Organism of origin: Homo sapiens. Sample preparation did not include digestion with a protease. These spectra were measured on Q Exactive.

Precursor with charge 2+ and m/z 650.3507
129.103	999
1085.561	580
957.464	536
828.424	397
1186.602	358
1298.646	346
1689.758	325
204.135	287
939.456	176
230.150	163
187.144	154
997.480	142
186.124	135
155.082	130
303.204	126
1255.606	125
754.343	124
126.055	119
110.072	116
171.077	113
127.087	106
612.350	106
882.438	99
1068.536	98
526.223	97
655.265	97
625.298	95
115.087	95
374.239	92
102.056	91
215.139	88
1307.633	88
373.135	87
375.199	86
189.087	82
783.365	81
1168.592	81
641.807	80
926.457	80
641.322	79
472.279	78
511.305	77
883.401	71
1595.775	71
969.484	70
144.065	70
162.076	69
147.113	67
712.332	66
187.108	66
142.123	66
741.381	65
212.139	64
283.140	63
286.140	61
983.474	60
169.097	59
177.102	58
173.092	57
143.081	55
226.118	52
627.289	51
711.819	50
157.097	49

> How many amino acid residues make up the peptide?
The peptide has 12 residues.

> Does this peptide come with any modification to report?
No, none.

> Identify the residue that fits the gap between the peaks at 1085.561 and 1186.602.
For a gap of 101.041, the match is threonine (T), with residue mass 101.048.

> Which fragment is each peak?
147.11  y1 +K
204.14  y2 +G
303.20  y3 +V
374.24  y4 +A
511.31  y5 +H
612.35  y6 +T
741.38  y7 +E
828.42  y8 +S
957.46  y9 +E
1085.56  y10 +K
1186.60  y11 +T
215.14  b2 +IT
472.28  b4 +KE
926.46  b8
997.48  b9 +A
129.10  y1-H2O
186.12  y2-H2O
187.11  y2-NH3
939.46  y9-H2O
1068.54  y10-NH3
1168.59  y11-H2O
187.14  a2
157.10  VG internal
212.14  TK-H2O internal
230.15  TK internal
102.06  imm(E)
110.07  imm(H)

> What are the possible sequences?
ITKESETHAVGK, 99%

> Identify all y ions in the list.
y1, y2, y3, y4, y5, y6, y7, y8, y9, y10 and y11.

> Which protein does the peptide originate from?
Dentin sialophosphoprotein (DSPP, Q9NZW4), residues 359 to 370.

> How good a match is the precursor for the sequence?
The mass error is +2.9 ppm, as the calculated m/z is 650.3488.

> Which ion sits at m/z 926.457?
You are looking at b8 at m/z 926.457, which corresponds to the first 8 residues (ITKESETH), charge 1+.